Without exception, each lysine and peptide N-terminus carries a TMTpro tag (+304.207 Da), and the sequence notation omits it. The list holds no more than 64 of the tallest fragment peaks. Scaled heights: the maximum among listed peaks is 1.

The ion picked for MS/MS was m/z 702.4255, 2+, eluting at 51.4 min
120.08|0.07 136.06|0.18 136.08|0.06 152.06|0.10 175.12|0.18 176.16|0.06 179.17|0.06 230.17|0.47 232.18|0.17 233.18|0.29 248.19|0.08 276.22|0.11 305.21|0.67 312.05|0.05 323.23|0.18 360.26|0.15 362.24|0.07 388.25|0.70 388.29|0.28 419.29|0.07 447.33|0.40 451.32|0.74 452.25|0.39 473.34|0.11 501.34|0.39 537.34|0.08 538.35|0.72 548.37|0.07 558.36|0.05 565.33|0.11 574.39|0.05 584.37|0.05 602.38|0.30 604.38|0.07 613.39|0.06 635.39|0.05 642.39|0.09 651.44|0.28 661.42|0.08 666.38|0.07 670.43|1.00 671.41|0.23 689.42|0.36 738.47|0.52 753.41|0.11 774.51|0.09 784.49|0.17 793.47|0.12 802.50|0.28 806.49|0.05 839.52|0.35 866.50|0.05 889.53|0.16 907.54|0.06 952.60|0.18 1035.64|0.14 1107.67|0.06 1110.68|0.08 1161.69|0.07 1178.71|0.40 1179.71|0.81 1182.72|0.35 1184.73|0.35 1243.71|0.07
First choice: M(ox)LTSISK
Conf.: 99%
Other candidates: none close
Formula: C49[13C]14H112N10[15N]4O18S
Mass error: +1.0 ppm
Explained intensity: 48%
Bond coverage: 6 of 6
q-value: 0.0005
Source protein: RING-type E3 ubiquitin transferase (Toporsl, Q9D2F8)
Precursor neutral mass: 1402.836 Da
Labelled peaks:
| m/z | ion |
|---|---|
| 670.43 | p-64^2+ |
| 451.32 | y1 |
| 538.35 | y2 |
| 305.21 | tag ion |
| 738.47 | y4 |
| 452.25 | b1 |
| 501.34 | b2-64 |
| 689.42 | b4-64 |
| 839.52 | y5 |
| 602.38 | b3-64 |
| 651.44 | y3 |
| 802.50 | b5-64 |
| 952.60 | y6 |
| 889.53 | b6-64 |
| 565.33 | b2 |
| 753.41 | b4 |
| 537.34 | a2 |
| 666.38 | b3 |
| 866.50 | b5 |

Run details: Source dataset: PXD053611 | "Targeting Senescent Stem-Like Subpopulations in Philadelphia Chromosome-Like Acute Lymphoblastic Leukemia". The specimen is from Mus musculus. Sample details: run type: fraction series; material: leukemia cells from xenograft; health: CRLF2-rearranged Ph-like B-cell acute lymphoblastic leukemia; treatment: ruxolitinib in vivo; extract: TiO2 phosphopeptide enrichment; mixed channels: ruxolitinib 0, 3, 7, 28, 56 days in two xenograft models; fraction: 9. Protease for the digest: trypsin. Precursors were fragmented using HCD; instrument: Q Exactive HF.